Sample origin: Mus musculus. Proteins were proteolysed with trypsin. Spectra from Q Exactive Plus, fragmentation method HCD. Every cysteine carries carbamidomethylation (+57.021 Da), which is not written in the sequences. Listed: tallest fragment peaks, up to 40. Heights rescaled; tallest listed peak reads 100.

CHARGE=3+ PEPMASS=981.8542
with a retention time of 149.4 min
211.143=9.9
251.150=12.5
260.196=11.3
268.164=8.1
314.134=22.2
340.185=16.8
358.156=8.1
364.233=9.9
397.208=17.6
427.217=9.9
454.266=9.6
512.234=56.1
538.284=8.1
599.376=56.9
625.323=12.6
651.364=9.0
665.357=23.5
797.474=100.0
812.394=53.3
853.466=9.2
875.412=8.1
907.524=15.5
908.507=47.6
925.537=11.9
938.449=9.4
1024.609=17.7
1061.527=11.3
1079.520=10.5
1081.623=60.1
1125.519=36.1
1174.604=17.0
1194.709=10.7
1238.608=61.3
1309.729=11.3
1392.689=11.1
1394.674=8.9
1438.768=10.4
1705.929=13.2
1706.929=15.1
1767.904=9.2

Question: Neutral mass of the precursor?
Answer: Evaluating 3 × (m/z − 1.00728) gives 2942.541 Da.

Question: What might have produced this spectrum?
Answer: IHISDVM[Oxidation]PTDLPGLEDLGVQPTPLELK
Estimated probability: 0.99

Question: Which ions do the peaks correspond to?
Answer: [(211.143, "int(LP)"), (251.150, "b2"), (260.196, "y2"), (268.164, "int(LPG)"), (314.134, "int(PTD)"), (340.185, "int(PLE)"), (364.233, "b3"), (397.208, "int(PGLE)"), (427.217, "int(PTDL)"), (454.266, "y8-H2O^2"), (512.234, "int(PGLED)"), (538.284, "int(PTPLE)"), (599.376, "y5"), (665.357, "b6"), (797.474, "y7"), (812.394, "b7"), (853.466, "y16^2"), (875.412, "b16^2"), (907.524, "y8-H2O"), (908.507, "y8-NH3"), (925.537, "y8"), (1024.609, "y9"), (1061.527, "b10-CH4SO"), (1081.623, "y10"), (1125.519, "b10"), (1174.604, "b11-CH4SO"), (1194.709, "y11"), (1238.608, "b11"), (1309.729, "y12"), (1392.689, "b13"), (1438.768, "y13"), (1705.929, "y16"), (1706.929, "y16 M+1")]

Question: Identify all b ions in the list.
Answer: b2, b3, b6, b7, b10, b11, b13 and b16.

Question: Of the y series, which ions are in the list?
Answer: y2, y5, y7, y8, y9, y10, y11, y12, y13 and y16.